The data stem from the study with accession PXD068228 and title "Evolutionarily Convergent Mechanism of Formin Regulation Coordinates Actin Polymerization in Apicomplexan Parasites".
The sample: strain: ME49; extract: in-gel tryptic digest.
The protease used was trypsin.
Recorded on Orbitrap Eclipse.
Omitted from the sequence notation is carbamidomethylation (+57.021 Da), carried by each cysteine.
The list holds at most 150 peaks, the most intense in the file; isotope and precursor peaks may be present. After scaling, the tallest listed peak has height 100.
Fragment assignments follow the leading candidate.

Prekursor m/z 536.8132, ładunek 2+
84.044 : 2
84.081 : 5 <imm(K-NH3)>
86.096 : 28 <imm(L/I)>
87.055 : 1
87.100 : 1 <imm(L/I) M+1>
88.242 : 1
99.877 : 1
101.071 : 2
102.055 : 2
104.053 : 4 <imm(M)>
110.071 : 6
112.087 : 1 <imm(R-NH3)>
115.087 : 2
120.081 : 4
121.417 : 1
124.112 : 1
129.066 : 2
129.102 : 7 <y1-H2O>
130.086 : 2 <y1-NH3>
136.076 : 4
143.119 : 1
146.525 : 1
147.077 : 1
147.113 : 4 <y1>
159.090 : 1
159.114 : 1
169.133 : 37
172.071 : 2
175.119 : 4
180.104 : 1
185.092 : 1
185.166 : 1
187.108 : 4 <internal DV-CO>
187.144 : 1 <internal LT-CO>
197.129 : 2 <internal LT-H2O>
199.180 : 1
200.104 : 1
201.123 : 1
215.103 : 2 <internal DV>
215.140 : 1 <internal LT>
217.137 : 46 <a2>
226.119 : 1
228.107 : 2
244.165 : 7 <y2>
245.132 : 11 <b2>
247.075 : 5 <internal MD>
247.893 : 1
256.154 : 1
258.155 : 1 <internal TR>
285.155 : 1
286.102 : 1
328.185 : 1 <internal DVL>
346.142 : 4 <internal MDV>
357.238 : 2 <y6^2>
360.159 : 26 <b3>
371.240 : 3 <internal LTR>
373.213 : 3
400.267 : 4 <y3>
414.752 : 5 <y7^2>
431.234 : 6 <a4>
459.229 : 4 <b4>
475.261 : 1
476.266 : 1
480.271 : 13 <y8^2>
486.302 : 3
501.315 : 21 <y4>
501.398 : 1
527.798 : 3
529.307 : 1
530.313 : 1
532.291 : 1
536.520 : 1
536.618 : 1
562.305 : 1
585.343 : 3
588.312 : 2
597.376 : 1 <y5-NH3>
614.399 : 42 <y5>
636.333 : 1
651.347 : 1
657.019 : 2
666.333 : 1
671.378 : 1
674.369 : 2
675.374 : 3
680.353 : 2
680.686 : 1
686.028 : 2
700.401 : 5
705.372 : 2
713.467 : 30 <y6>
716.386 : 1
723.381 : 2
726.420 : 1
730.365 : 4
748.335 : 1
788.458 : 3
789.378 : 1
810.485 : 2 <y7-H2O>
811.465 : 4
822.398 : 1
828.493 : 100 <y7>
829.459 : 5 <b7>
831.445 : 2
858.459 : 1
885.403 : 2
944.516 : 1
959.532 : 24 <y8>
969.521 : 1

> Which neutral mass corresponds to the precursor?
1071.612 Da, the result of (m/z minus 1.00728) times 2.

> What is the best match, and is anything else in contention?
LMDVLTRPK
Reliability: 0.99

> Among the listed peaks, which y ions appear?
y1, y2, y3, y4, y5, y6, y7 and y8.